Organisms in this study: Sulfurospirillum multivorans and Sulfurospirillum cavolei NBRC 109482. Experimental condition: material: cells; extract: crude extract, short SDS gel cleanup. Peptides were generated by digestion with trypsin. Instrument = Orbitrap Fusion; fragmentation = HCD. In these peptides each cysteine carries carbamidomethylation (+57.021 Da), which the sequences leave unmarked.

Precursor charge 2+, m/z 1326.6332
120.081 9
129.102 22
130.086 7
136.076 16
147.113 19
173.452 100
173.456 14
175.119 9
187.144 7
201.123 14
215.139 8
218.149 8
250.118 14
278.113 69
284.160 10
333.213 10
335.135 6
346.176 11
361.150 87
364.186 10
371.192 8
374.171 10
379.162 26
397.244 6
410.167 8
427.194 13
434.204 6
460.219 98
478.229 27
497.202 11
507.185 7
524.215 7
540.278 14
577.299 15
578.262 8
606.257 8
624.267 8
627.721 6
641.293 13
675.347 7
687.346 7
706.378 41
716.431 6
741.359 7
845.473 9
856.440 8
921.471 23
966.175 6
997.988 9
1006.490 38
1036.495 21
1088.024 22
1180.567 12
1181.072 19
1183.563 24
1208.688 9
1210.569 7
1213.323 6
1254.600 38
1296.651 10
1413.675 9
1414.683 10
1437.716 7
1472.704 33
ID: NYTVYPSGANIFAAFDNTPFESVK
Certainty: 99%
PTMs: none
Chemical formula: C123H174N28O38
Calculated monoisotopic mass: 2651.2544 Da
Organism: Sulfurospirillum multivorans
Order taken from the database: N1-Y2, P6-I11, F12-A13, N17-T18, P19-E21, S22-V23
Assignments:
120.081 9 Imm-F
129.102 22 y1-18
130.086 7 y1-17
136.076 16 Imm-Y
147.113 19 y1
173.452 100 none
173.456 14 none
175.119 9 none
187.144 7 none
201.123 14 internal TV
215.139 8 none
218.149 8 none
250.118 14 a2
278.113 69 b2
284.160 10 none
333.213 10 y3
335.135 6 none
346.176 11 internal TPF
361.150 87 b3-18
364.186 10 internal YTV
371.192 8 none
374.171 10 internal PFE
379.162 26 b3
397.244 6 none
410.167 8 none
427.194 13 internal PSGAN
434.204 6 none
460.219 98 b4-18
478.229 27 b4
497.202 11 none
507.185 7 none
524.215 7 none
540.278 14 internal PSGANI
577.299 15 none
578.262 8 none
606.257 8 none
624.267 8 b5-17
627.721 6 none
641.293 13 b5
675.347 7 none
687.346 7 none
706.378 41 y6
716.431 6 none
741.359 7 none
845.473 9 none
856.440 8 none
921.471 23 y8
966.175 6 none
997.988 9 none
1006.490 38 y19^2
1036.495 21 y9
1088.024 22 y20^2
1180.567 12 b11
1181.072 19 none
1183.563 24 y10
1208.688 9 none
1210.569 7 none
1213.323 6 none
1254.600 38 y11
1296.651 10 none
1413.675 9 none
1414.683 10 none
1437.716 7 none
1472.704 33 y13